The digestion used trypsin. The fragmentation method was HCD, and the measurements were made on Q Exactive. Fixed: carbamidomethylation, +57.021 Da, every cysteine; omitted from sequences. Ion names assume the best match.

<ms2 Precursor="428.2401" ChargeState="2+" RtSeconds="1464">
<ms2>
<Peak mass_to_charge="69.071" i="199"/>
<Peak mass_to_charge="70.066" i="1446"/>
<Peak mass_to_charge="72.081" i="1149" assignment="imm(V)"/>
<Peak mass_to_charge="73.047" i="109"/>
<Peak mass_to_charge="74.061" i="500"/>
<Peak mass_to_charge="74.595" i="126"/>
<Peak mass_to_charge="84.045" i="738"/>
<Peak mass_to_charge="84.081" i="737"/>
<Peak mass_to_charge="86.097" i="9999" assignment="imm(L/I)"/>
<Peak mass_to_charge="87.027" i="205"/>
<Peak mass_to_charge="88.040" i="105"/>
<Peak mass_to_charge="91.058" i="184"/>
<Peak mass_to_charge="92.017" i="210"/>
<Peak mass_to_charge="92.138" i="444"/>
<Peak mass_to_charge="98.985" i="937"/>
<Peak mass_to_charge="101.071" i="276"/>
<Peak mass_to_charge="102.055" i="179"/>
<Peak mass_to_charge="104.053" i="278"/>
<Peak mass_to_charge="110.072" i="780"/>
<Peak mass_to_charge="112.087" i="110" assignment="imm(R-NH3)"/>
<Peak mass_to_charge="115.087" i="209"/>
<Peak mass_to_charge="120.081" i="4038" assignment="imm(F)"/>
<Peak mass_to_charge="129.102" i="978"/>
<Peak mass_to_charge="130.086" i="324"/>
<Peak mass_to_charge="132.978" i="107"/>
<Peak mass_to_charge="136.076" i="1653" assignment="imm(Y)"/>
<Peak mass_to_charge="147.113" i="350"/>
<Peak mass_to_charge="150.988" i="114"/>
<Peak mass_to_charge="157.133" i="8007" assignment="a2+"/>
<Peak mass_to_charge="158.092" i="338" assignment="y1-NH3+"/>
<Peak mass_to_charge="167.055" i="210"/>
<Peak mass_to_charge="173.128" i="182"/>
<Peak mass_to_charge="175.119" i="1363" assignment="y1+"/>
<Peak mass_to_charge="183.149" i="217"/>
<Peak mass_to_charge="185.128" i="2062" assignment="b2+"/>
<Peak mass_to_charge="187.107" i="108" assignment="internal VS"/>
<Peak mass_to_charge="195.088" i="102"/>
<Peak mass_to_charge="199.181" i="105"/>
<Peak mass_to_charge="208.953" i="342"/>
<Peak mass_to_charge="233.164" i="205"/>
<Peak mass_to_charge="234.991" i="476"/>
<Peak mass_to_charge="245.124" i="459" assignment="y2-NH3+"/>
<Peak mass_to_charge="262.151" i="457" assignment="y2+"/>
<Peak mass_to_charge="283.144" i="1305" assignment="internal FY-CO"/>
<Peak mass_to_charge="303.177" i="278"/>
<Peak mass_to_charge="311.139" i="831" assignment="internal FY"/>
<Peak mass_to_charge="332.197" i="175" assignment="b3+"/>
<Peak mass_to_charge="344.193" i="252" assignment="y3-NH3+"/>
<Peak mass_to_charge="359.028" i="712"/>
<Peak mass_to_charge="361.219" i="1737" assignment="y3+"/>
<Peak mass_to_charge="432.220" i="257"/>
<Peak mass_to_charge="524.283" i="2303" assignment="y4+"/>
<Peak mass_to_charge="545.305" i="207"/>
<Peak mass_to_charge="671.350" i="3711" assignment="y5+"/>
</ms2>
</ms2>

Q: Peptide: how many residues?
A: Number of residues: 7.

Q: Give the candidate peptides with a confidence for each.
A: AIFYVSR (confidence 99%)

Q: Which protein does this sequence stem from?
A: PD-(D/E)XK nuclease family transposase (RIL182_00539, C7GG06), residues 134 to 140; number of other genes with the same peptide: 1.

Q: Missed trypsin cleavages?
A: Missed cleavages: none.